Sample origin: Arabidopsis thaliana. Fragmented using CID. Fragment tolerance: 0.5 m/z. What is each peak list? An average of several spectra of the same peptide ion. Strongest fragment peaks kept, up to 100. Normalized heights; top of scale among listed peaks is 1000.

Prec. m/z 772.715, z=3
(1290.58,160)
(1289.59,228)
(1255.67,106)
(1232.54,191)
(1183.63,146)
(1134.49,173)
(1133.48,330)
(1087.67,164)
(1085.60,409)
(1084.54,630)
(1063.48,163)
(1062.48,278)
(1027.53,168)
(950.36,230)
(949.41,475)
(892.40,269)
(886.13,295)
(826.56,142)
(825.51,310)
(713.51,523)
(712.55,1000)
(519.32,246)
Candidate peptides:
- (+144.10)-AGSMDNGDGIAVGW(+15.99)LGHPVFR: 90%
Modifications: an iTRAQ 4-plex tag on the N-terminus and oxidation on W14
Molecular formula: C99[13C]3H154N29[15N]O30S
Theoretical neutral mass: 2315.1239 Da
Source protein: Photosystem II CP47 reaction center protein (psbB, P56777)
Protein positions: 327-347
Taxon: Arabidopsis thaliana
Order taken from the database: A1-D8, L15-R21
Fragment ions: y6 or y13++ 712.55; y7 825.51; y7 isotope 826.56; b8 892.40; b9 949.41; b9 isotope 950.36; y8 1027.53; b10 1062.48; b10 isotope 1063.48; y9 1084.54; y9 isotope 1085.60; b11 1133.48; b11 isotope 1134.49; y10 1183.63; b12 1232.54; b13 1289.59; b13 isotope 1290.58